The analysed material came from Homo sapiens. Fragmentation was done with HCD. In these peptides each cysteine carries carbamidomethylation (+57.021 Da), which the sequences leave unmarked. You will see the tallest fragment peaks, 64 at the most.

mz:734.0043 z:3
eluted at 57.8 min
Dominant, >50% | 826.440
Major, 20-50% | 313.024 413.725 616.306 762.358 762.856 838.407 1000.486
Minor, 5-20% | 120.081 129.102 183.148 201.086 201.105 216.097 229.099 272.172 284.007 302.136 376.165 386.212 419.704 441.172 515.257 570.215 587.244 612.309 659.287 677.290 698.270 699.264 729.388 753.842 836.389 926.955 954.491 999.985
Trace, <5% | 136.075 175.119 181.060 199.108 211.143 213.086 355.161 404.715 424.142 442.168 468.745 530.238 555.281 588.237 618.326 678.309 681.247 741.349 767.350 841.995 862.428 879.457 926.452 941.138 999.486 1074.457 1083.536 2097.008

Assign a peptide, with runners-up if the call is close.
* AETPMFPGNGDEQPLTENPR, probability 0.99

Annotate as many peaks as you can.
- immonium F, 120.081
- y1, 175.119
- int. PL-CO, 183.148
- int. TP, 199.108
- b2, 201.086
- int. PM-CO, 201.105
- int. PL, 211.143
- int. PM, 229.099
- y2, 272.172
- b3, 302.136
- int. EQP, 355.161
- y3, 386.212
- y7-H2O^2, 404.715
- y7^2, 413.725
- int. PGNGD, 441.172
- y8-H2O^2, 468.745
- y4, 515.257
- b5, 530.238
- int. PLTEN, 555.281
- int. PGNGDE, 570.215
- y5, 616.306
- b6-H2O, 659.287
- b6, 677.290
- y6, 729.388
- y14-NH3^2, 753.842
- y14^2, 762.358
- y14^2 iso1, 762.856
- y7, 826.440
- y8, 954.491
- y9, 1083.536

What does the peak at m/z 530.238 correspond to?
Assignment for m/z 530.238: b5, i.e. the first 5 residues (AETPM), charge 1+.

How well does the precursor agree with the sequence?
The error is +0.4 ppm relative to the theoretical m/z of 734.0040.